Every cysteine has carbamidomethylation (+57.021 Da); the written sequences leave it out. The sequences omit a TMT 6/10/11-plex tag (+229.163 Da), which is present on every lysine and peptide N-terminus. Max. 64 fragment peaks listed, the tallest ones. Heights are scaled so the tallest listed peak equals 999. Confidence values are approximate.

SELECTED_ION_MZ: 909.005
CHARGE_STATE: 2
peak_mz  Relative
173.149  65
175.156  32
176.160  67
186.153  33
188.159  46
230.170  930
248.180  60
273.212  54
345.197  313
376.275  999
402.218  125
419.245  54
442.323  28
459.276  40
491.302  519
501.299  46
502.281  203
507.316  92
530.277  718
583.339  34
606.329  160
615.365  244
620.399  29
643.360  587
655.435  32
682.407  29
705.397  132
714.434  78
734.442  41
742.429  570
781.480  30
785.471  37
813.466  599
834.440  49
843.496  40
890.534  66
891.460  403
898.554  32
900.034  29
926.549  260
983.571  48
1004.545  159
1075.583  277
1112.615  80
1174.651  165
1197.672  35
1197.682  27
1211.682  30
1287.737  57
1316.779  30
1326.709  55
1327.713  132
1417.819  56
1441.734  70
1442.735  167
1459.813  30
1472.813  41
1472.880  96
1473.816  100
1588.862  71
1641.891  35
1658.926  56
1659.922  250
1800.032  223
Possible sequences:
- DGQIVAIGEVDDK: almost certain, 99%
Mods: only the fixed ones | Calculated mass: 1815.9984 Da | Backbone bonds with an ion: 12 of 12 | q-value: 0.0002 | Precursor neutral mass: 1815.995 Da | Residues whose order the peaks leave open: none
Ion assignments: [(230.170, "whole tag"), (345.197, "b1"), (376.275, "y1"), (402.218, "b2"), (491.302, "y2"), (502.281, "a3"), (530.277, "b3"), (606.329, "y3"), (615.365, "a4"), (643.360, "b4"), (705.397, "y4"), (714.434, "a5"), (742.429, "b5"), (785.471, "a6"), (813.466, "b6"), (834.440, "y5"), (891.460, "y6"), (898.554, "a7"), (926.549, "b7"), (983.571, "b8"), (1004.545, "y7"), (1075.583, "y8"), (1112.615, "b9"), (1174.651, "y9"), (1211.682, "b10"), (1287.737, "y10"), (1326.709, "b11"), (1441.734, "b12"), (1472.813, "y12")]

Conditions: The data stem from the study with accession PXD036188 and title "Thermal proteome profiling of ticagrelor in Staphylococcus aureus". Sample organism: Staphylococcus aureus. Proteolysis: trypsin. Analysis was carried out on Q Exactive.